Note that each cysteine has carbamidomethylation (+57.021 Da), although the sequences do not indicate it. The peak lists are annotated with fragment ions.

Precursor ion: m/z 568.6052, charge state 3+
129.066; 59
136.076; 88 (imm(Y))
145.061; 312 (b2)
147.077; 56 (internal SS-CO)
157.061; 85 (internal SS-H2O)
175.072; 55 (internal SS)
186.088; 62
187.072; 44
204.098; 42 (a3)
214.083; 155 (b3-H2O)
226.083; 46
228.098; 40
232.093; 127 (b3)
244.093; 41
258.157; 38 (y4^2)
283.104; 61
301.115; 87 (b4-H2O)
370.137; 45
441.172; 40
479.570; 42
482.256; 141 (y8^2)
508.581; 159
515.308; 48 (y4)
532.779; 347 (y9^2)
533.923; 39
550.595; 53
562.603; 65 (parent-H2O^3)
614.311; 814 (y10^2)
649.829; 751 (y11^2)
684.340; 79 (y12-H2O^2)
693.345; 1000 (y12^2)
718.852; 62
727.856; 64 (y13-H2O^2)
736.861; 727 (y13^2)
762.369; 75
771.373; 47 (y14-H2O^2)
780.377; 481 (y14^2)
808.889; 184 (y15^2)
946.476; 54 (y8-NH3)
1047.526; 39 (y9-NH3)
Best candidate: SGSSSAYTGYVERSPR
Confidence: almost certain
Could also be: none found
Calculated monoisotopic mass: 1702.7911 Da; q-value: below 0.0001; Organism: Mus musculus

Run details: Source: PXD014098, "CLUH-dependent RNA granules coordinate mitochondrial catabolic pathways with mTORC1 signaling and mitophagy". In terms of species, the sample is from Mus musculus. Sample details: material: primary hepatocytes; genotype: liver-specific Cluh knockout. Digestion of the proteins employed trypsin. Mass spectrometer: Q Exactive. Fragmentation method: HCD.